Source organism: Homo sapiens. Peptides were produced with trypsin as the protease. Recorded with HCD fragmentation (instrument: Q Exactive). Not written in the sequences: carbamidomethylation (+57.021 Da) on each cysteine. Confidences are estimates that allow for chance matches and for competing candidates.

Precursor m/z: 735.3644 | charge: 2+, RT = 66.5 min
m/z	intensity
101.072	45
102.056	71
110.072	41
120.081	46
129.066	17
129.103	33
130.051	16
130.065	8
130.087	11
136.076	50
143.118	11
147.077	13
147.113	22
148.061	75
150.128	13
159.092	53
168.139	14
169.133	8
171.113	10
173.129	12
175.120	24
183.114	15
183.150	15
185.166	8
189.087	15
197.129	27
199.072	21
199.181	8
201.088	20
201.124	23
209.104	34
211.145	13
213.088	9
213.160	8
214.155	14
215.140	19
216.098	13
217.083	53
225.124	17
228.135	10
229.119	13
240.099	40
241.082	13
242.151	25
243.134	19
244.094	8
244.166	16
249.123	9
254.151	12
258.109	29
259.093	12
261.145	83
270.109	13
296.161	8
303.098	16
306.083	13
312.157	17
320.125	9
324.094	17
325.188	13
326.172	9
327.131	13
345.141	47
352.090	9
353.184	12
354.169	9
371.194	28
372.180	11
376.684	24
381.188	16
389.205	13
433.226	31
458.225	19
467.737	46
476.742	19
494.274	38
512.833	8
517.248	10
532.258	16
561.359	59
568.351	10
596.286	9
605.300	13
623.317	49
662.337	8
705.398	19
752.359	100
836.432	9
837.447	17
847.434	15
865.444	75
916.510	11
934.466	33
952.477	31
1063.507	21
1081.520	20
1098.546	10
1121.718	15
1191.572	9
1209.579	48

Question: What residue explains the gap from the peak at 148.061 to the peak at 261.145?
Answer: The peaks are 113.084 apart, matching leucine or isoleucine (L/I) with residue mass 113.084.

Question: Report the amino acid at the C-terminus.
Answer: E, that is, glutamate.

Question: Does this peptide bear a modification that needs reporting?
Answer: Negative.

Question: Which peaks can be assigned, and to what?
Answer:
148.061 → y1
261.145 → y2
389.205 → y3
209.104 → b2
381.188 → b4
494.274 → b5
623.317 → b6
752.359 → b7
376.684 → b7 2+
865.444 → b8
433.226 → b8 2+
952.477 → b9
476.742 → b9 2+
1081.520 → b10
1209.579 → b11
130.051 → y1-H2O
243.134 → y2-H2O
371.194 → y3-H2O
372.180 → y3-NH3
847.434 → b8-H2O
934.466 → b9-H2O
467.737 → b9-H2O 2+
1063.507 → b10-H2O
532.258 → b10-H2O 2+
1191.572 → b11-H2O
596.286 → b11-H2O 2+
837.447 → a8
173.129 → int(LS-CO)
183.114 → int(LS-H2O)
189.087 → int(SE-CO)
199.072 → int(SE-H2O)
201.124 → int(LS)
214.155 → int(QL-CO)
217.083 → int(SE)
240.099 → int(EQ-H2O)
241.082 → int(EE-H2O)
242.151 → int(QL)
258.109 → int(EQ)
259.093 → int(EE)
327.131 → int(SEQ-H2O)
345.141 → int(SEQ)
458.225 → int(LSEQ)
101.072 → immonium Q
102.056 → immonium E
110.072 → immonium H

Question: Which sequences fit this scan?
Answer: {"HATALEELSEQLE": 0.99}

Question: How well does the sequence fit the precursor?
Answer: The expected m/z is 735.3596, making the error +6.6 ppm.